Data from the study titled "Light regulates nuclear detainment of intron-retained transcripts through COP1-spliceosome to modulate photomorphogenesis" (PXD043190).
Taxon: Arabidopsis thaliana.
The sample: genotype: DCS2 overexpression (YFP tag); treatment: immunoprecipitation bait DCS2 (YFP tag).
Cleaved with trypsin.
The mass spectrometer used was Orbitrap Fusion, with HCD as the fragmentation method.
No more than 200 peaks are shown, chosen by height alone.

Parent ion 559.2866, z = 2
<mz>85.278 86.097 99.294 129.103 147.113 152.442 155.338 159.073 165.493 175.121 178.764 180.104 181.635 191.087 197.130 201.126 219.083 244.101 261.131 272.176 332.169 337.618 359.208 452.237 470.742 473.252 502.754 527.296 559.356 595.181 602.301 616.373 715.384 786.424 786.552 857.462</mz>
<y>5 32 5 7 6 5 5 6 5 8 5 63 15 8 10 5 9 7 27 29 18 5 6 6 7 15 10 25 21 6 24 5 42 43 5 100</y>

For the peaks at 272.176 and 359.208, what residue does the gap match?
Observed 87.032, residue mass 87.032, matched to serine (S).

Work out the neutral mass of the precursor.
1116.559 Da, which is the difference m/z − 1.00728 multiplied by 2.

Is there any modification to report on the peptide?
Yes, namely oxidation on M2.

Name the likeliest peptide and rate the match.
LM[+15.9949]AALENSPR
Confidence: near certain, 99%
Other candidates: nothing close

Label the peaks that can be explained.
86.097,imm(L/I)
175.121,y1
191.087,internal M[+15.9949]A-CO
197.130,b2-CH4SO
219.083,internal M[+15.9949]A
261.131,b2
272.176,y2
332.169,b3
359.208,y3
473.252,y4
502.754,y9²⁺
527.296,parent-CH4SO²⁺
602.301,y5
715.384,y6
786.424,y7
857.462,y8

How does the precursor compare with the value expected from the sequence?
Using the theoretical m/z of 559.2871, one obtains an error of -1.0 ppm.

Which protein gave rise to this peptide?
ARM repeat superfamily protein (IMB4, Q8W498), residues 465 to 474 (not unique: other genes encoding it, 4).

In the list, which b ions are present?
b2 and b3.